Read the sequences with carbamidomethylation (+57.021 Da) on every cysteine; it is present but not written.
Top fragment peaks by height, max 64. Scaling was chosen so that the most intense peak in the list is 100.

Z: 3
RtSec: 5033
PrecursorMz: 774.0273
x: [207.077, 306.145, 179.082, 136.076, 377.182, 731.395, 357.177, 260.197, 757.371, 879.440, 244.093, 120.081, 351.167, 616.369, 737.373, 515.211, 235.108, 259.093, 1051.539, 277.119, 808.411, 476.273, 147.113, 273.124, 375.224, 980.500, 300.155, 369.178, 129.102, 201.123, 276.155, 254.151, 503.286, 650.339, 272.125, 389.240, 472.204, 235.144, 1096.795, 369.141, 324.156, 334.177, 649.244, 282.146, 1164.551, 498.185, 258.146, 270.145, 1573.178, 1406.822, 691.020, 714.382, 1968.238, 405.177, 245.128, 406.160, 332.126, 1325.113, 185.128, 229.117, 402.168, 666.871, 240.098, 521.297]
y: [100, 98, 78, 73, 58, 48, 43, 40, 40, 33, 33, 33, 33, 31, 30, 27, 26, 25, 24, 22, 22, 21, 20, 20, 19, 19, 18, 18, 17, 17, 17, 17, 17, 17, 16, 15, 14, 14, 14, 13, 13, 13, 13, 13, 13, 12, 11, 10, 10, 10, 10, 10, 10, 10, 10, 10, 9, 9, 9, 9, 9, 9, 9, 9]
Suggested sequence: [+43.0058]-YVALDFEQEMATAASSSSLEK
Assignment confidence: near certain, 99%
Precursor mass error: +1.0 ppm
Matched intensity: 53%
Residues whose order the peaks leave open: L4-M10
Ion assignments:
120.081: immonium F
129.102: y1-H2O
136.076: immonium Y
147.113: y1
179.082: a1
185.128: internal AL
201.123: internal SL
207.077: b1
229.117: internal LD
258.146: y2-H2O
276.155: y2
277.119: internal FE
300.155: internal ALD
306.145: b2
332.126: internal EMA
377.182: b3
389.240: y3
405.177: internal FEQ
476.273: y4
650.339: y6
737.373: y7
808.411: y8
879.440: y9
980.500: y10
1051.539: y11
1164.551: y12-H2O

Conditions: Organism of origin: Homo sapiens. Experimental condition: clinical group: histologically normal; time: adult; material: monocytes; extract: basic reversed-phase peptide fractionation; method: basic reversed-phase fractionation, LTQ Orbitrap Elite; fraction: 09. The experiment used HCD for fragmentation.